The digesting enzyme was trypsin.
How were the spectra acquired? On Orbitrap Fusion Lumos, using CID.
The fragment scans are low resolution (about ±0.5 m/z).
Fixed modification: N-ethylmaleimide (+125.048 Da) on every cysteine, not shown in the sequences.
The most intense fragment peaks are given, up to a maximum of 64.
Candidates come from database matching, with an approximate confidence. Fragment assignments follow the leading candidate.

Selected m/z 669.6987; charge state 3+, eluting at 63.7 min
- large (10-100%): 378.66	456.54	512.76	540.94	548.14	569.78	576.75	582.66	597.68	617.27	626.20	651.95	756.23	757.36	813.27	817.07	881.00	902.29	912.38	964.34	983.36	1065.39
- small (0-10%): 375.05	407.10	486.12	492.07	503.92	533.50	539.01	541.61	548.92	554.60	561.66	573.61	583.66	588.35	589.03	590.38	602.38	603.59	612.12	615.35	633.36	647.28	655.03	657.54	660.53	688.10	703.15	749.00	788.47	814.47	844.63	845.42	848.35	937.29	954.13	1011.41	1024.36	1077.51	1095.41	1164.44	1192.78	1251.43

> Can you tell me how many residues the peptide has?
20 residues.

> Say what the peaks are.
y8^2 378.66 | y10^2 or b8^2 456.54 | y11^2 492.07 | b9^2 512.76 | b10^2 548.14 | b11^2 597.68 | y6 602.38 | b5 612.12 | b12-H2O^2 617.27 | b12^2 626.20 | b14^2 703.15 | y8 756.23 | y8 M+1 757.36 | b16^2 788.47 | y9 813.27 | b17^2 844.63 | b18^2 902.29 | y10 912.38 | y11 983.36 | b9 1024.36 | b10-H2O 1077.51 | b10 1095.41 | b12 1251.43

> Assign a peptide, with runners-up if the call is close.
EKPQEAEVIAVGPGGIIDGK
Probability: 99%

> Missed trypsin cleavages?
Missed cleavages: none.

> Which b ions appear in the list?
b5, b9, b10, b11, b12, b14, b16, b17 and b18.